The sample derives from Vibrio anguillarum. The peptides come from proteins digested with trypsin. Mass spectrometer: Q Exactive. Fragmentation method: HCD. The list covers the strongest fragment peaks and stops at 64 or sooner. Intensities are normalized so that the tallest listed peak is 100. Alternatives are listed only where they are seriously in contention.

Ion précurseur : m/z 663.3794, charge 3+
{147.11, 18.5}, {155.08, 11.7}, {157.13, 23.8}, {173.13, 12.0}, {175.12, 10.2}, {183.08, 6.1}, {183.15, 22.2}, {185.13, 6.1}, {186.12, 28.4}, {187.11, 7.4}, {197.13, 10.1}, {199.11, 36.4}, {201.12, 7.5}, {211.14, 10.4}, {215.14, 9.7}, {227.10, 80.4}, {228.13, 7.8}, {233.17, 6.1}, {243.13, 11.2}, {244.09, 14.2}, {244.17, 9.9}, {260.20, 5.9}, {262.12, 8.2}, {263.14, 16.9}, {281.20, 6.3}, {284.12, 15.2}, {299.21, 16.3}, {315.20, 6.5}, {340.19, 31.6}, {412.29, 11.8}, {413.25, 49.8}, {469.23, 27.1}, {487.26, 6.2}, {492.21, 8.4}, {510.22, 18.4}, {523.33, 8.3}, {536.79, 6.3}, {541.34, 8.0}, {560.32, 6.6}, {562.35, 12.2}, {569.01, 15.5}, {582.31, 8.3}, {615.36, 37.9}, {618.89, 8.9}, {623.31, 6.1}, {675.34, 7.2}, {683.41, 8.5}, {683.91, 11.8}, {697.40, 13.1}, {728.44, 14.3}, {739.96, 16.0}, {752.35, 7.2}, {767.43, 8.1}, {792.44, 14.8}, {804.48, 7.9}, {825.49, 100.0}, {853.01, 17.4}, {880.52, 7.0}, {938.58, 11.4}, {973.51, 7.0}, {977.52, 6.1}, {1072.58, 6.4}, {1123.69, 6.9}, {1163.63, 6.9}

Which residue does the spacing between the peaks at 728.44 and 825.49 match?
Between the peaks lies a gap of 97.05, matching proline (P), for which the residue mass is 97.05.

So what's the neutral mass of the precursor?
1987.116 Da, obtained as 3 × (m/z − 1.00728).

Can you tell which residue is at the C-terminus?
Lysine, written K.

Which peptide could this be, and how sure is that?
1) [-17.0265]-QATPELELGKLPLGSRPAK - 0.99

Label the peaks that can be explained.
ion	m/z
y_1 +K	147.11
y_3 +PA	315.20
y_6 +GSR	615.36
y_7 +L	728.44
y_8 +P	825.49
y_8^2	413.25
y_9 +L	938.58
y_11 +GK	1123.69
y_11^2	562.35
y_12^2 +L	618.89
y_13^2 +E	683.41
y_14^2 +L	739.96
y_15^2 +E	804.48
y_16^2 +P	853.01
y_16^3	569.01
b_2 +[-17.0265]-QA	183.08
b_3 +T	284.12
b_5 +PE	510.22
b_6 +L	623.31
b_7 +E	752.35
b_11	1163.63
b_11^2	582.31
y_2-17	201.12
b_5-18	492.21
a_2	155.08
LP-28 internal	183.15
GK internal	186.12
TP internal	199.11
LP internal	211.14
EL-28 internal	215.14
PE internal	227.10
EL internal	243.13
LGK internal	299.21
PEL internal	340.19
LGKL internal	412.29
PELE internal	469.23
y_13^2 iso1	683.91